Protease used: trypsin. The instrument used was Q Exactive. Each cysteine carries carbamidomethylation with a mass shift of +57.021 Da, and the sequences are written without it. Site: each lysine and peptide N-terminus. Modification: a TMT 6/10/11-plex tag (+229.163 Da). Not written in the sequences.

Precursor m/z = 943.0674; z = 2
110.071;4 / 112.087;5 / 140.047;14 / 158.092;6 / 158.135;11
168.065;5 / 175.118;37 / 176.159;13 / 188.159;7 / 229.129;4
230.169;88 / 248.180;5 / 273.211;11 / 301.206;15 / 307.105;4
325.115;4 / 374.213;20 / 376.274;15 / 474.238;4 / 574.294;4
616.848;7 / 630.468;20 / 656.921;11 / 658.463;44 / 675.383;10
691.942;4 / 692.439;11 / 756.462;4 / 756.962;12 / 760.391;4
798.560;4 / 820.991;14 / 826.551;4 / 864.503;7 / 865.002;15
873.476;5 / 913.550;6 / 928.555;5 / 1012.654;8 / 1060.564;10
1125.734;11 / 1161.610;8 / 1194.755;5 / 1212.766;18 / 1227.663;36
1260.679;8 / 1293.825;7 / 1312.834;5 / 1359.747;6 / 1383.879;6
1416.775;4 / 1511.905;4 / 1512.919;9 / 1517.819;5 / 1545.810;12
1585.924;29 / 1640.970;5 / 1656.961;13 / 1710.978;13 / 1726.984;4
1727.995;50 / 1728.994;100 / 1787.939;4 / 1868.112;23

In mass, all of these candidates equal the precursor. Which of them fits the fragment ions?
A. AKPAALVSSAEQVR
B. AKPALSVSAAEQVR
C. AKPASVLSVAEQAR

C; AKPASVLSVAEQAR. Per candidate, the matched b and y ions number 5 for A, 8 for B and 15 for C.

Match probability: 0.99
Annotation: y1 at 175.118 | y3 at 374.213 | y5 at 574.294 | y7 at 760.391 | y8 at 873.476 | y12 at 1227.663 | b1 at 301.206 | b2 at 658.463 | b4 at 826.551 | b6 at 1012.654 | b7 at 1125.734 | b8 at 1212.766 | b10²⁺ at 691.942 | b11 at 1511.905 | b11²⁺ at 756.462 | y1-NH3 at 158.092 | y2-NH3 at 229.129 | b8-H2O at 1194.755 | b9-H2O at 1293.825 | a1 at 273.211 | a2 at 630.468 | a4 at 798.560 | immonium R-NH3 at 112.087 | intact tag at 230.169